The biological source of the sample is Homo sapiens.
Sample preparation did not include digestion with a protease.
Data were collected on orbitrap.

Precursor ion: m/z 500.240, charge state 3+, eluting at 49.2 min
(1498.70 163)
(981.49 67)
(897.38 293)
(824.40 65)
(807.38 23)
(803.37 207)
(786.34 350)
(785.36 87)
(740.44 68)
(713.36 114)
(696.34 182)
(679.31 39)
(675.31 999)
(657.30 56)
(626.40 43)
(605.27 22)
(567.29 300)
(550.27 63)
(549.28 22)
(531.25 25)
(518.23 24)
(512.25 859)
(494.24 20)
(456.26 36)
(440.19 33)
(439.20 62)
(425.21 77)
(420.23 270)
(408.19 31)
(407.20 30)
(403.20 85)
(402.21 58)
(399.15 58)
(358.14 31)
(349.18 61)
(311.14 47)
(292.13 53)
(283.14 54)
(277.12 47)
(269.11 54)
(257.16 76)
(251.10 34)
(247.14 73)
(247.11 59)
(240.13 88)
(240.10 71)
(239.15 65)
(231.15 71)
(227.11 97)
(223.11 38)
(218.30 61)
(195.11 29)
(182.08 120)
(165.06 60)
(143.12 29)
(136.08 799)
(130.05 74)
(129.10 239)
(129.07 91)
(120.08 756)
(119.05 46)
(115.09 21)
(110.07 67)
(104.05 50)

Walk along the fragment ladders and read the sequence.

Precursor (3+) at m/z 500.240: neutral mass 1497.698 Da.

y series, read from the C-terminus, beginning at water plus a proton (19.018):
y1 182.08: +163.06 = Y
y2 269.11: +87.03 = S
y3 425.21: +156.10 = R
y4 512.25: +87.04 = S
y5 675.31: +163.06 = Y
y6 803.37: +128.06 = Q
MH+ - last y ion: 695.34 = an unresolved gap

In the b series, reading runs from the N-terminus and begins at a proton (1.007):
b2 257.16: +256.15 = tentatively K + Q, order unknown
b3 420.23: +163.07 = Y
b4 567.29: +147.06 = F
b5 696.34: +129.05 = E
b6 824.40: +128.06 = Q

Combined: {256.15}YFEQYSRSY. These steps give only the mass of each gap.

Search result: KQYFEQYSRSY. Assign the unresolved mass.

The gap of 256.15 is KQ, calculated 256.154.
The peptide's calculated mass is 1497.689 Da.

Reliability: 0.99
Matched peaks:
ion	m/z
y5+	675.31
y4+	512.25
imm(Y)	136.08
imm(F)	120.08
y6-NH3+	786.34
b4+	567.29
b3+	420.23
y6+	803.37
b5+	696.34
p+	1498.70
y1+	182.08
b2-NH3+	240.13
y6-H2O+	785.36
b3-NH3+	403.20
y3+	425.21
b2+	257.16
b2-H2O+	239.15
b6+	824.40
b4-NH3+	550.27
internal-QYF	439.20
b3-H2O+	402.21
y5-H2O+	657.30
internal-YF-CO	283.14
y2+	269.11
internal-QY	292.13
internal-FE	277.12
internal-YF	311.14
b5-NH3+	679.31
y2-H2O+	251.10
y3-NH3+	408.19
y3-H2O+	407.20
b4-H2O+	549.28
b7++	494.24